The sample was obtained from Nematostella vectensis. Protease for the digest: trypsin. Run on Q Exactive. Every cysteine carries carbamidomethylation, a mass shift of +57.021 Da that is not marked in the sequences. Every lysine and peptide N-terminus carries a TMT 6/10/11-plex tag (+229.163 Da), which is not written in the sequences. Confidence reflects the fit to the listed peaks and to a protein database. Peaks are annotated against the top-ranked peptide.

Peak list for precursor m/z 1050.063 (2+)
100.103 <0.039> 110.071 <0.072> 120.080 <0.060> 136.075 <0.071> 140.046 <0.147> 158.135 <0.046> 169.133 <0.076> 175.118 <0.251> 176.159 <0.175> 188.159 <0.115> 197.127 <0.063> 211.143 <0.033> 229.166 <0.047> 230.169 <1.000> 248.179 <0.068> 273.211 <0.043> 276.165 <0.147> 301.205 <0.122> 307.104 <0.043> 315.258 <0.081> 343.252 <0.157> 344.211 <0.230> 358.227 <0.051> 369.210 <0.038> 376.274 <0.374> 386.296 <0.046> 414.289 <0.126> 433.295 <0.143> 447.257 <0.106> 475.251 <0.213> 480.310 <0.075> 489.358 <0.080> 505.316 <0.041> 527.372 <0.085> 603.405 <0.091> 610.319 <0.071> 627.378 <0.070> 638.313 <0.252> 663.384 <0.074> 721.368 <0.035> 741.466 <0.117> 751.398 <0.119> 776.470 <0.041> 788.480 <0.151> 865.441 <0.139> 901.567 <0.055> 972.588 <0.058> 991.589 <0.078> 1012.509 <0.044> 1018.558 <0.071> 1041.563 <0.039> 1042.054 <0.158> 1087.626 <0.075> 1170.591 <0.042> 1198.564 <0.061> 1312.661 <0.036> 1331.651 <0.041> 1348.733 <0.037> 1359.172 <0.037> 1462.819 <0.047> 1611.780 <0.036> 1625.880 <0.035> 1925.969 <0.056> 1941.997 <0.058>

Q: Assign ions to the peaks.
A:
120.08  immonium F
136.08  immonium Y
230.17  cleaved tag
344.21  b1+
376.27  y1+
447.26  a2+
475.25  b2+
489.36  y2+
603.41  y3+
610.32  a3+
638.31  b3+
751.40  b4+
788.48  y5+
865.44  b5+
901.57  y6+
1012.51  b6+
1041.56  p-NH3++
1087.63  y8+
1198.56  b8+
1348.73  y10+

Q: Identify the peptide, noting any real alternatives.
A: NMYLNFGEIGQNIK
Certainty: 0.90
Next best: none